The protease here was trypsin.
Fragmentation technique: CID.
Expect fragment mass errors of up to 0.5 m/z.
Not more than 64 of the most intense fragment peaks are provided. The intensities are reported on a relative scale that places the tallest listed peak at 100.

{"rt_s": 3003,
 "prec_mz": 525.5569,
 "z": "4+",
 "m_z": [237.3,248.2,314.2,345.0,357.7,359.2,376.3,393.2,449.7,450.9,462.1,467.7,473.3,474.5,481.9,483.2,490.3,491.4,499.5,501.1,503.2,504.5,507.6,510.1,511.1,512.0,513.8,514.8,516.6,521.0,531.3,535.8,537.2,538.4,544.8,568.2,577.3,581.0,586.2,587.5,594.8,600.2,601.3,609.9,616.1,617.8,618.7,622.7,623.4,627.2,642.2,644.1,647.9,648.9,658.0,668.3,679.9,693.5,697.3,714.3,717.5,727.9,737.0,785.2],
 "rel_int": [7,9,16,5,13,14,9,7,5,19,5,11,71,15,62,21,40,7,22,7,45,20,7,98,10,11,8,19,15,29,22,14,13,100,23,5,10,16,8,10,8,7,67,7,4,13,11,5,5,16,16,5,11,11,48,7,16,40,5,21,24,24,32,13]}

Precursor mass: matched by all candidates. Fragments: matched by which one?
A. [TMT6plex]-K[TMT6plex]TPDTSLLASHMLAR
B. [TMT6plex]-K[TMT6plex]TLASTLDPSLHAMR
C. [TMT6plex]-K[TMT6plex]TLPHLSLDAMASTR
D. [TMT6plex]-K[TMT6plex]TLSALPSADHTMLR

Which one? A, [TMT6plex]-K[TMT6plex]TPDTSLLASHMLAR. b and y ions matched in the spectrum: 24 for A, 12 for B, 9 for C and 6 for D.

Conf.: confident
Peak assignments: y3 = 359.2; y4 = 490.3; y5 = 627.2; y6 = 714.3; y8++ = 449.7; b1 = 587.5; b4++ = 450.9; b6++ = 544.8; b7++ = 601.3; b9++ = 693.5; b10++ = 737.0; y12++ or b8++ = 658.0; y4 isotope = 491.4